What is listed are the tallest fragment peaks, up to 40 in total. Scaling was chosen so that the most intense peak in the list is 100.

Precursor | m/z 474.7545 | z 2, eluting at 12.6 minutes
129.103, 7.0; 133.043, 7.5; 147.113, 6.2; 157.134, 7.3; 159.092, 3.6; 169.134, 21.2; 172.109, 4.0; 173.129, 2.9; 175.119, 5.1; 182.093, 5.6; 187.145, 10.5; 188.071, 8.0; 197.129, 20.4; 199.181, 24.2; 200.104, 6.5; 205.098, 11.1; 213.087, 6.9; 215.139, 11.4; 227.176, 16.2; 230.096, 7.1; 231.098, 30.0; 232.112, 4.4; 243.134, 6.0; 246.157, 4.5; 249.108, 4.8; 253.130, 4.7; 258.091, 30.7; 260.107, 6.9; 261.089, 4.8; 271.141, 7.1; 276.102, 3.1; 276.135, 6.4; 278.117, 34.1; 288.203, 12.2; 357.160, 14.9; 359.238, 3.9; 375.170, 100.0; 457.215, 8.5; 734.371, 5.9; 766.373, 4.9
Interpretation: TLTETDIR
Estimated confidence: toss-up, 40%
Peak annotations:
175.119 y1
288.203 y2
734.371 y6
215.139 b2
197.129 b2-18
187.145 a2

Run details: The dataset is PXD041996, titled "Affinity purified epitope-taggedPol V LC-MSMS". Organism(s): Arabidopsis thaliana. The sample: strain: T87 cell line; material: cultured cells; genotype: stably expressing 3xFLAG-10xHis-NRPE1 and GFP; extract: anti-FLAG affinity purified Pol V complex; medium: JPL3 medium. Proteolytic enzyme: trypsin. MS/MS on Q Exactive, fragmentation by HCD.